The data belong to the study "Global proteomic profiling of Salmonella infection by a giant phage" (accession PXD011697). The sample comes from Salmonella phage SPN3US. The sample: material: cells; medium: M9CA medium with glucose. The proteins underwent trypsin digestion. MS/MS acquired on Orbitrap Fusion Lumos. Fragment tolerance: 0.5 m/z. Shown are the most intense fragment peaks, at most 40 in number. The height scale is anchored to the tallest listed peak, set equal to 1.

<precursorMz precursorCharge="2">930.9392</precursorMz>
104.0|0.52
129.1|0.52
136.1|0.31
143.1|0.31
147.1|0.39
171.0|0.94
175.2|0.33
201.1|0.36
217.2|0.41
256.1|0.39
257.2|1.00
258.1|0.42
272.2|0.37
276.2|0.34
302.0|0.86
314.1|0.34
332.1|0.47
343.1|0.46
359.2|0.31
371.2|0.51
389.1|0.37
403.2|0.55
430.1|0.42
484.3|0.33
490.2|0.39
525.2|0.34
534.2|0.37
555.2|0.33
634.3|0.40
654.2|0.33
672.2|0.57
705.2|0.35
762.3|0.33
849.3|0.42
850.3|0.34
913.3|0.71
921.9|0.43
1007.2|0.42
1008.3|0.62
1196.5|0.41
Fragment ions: y1 +K = 147.1; y2 +E = 276.2; y4 +DV = 490.2; y6 +GS = 634.3; y7 +A = 705.2; y8 +G = 762.3; y9 +S = 849.3; y11 +GT = 1007.2; b2 +VA = 171.0; b3 +M = 302.0; y1-H2O = 129.1; b5-H2O = 484.3; a2 = 143.1; imm(M) = 104.0; imm(Y) = 136.1
Best candidate: VAMLSYSTGTSGAGSDVEK isolated at M+1
Match confidence: 0.90
Modifications: none
Elemental formula: C77H126N20O31S
Theoretical neutral mass: 1858.8619 Da
Bond coverage: 10 of 18
Measured neutral mass: 1859.864 Da (M+1 peak)
Stretches of unproven order: V1-A2, L4-T8, G9-T10, G14-S15, D16-V17